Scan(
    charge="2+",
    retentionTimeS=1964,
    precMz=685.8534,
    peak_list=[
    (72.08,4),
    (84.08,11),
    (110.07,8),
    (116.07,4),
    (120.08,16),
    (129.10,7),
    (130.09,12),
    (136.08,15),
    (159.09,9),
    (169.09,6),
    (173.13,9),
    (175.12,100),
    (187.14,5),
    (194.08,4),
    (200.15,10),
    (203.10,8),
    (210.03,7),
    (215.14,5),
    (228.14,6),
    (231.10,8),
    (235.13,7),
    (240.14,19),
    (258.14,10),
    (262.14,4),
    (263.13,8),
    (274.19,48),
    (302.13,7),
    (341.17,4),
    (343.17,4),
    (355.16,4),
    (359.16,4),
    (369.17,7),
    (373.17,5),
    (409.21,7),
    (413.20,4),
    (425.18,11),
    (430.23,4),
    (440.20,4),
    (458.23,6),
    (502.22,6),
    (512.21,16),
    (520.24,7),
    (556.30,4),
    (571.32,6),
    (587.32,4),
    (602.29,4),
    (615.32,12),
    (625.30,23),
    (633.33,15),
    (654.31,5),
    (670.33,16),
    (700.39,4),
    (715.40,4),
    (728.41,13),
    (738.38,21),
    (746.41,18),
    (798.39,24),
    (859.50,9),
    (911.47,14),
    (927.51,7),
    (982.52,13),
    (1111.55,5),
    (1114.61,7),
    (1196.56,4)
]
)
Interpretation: EKDFIILSC[Trioxidation]VR, probable
Modifications: trioxidation on C9; Theoretical neutral mass: 1369.6912 Da; Backbone bonds with an ion: 8 of 10; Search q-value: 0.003; Source protein: Regulator of nonsense transcripts 1 (UPF1, Q92900); Protein positions: 844-854; Precursor neutral mass: 1369.692 Da
Annotation: 274.19 [y2], 625.30 [y5], 738.38 [y6], 240.14 [b2-18], 746.41 [b6], 120.08 [imm. F], 512.21 [y4], 633.33 [b5], 728.41 [b6-18], 615.32 [b5-18], 425.18 [y3], 84.08 [imm. K-17], 258.14 [b2], 859.50 [b7], 520.24 [b4], 502.22 [b4-18], 373.17 [b3], 355.16 [b3-18], 72.08 [imm. V]

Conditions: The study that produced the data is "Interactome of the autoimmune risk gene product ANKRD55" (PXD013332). Derived from Homo sapiens. The protease here was trypsin. MS/MS fragmentation: CID.